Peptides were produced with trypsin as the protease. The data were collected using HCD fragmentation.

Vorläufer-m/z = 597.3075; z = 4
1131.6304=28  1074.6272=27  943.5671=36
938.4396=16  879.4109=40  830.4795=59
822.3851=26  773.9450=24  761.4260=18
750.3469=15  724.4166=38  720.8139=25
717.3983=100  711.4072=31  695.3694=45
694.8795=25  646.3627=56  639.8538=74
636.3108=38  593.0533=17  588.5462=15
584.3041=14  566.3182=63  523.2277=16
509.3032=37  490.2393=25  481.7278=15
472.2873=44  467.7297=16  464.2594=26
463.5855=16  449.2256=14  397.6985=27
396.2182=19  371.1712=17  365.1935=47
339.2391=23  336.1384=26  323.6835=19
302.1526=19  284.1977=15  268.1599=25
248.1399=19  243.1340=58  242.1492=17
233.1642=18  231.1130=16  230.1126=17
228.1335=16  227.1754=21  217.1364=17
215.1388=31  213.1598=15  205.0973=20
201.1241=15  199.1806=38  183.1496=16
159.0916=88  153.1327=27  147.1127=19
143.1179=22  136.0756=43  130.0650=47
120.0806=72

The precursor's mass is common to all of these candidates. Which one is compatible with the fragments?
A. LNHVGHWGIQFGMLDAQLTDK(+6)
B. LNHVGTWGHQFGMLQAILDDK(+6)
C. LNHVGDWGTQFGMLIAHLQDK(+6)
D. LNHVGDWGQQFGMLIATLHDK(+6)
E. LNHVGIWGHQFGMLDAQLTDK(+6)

Select C (LNHVGDWGTQFGMLIAHLQDK(+6)).

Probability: 0.99
Identified fragments: 717.3983 = y6; 159.0916 = Imm-W; 639.8538 = y11 2+; 120.0806 = Imm-F; 566.3182 = y10 2+; 830.4795 = y7; 646.3627 = y5; 365.1935 = b3; 695.3694 = y12-NH3 2+; 472.2873 = y8 2+; 879.4109 = b8; 199.1806 = int(LI-CO); 636.3108 = b6; 509.3032 = y4; 943.5671 = y8; 1131.6304 = y10; 153.1327 = y1; 464.2594 = b4; 336.1384 = int(FGM); 822.3851 = b7; 694.8795 = y12-H2O 2+; 268.1599 = y2; 227.1754 = int(LI); 205.0973 = int(FG); 302.1526 = int(GML); 396.2182 = y3; 323.6835 = y5 2+; 593.0533 = precursor-NH3 4+; 242.1492 = int(LQ); 230.1126 = int(TQ); 228.1335 = b2; 481.7278 = b9-H2O 2+; 449.2256 = int(FGML); 584.3041 = y15 3+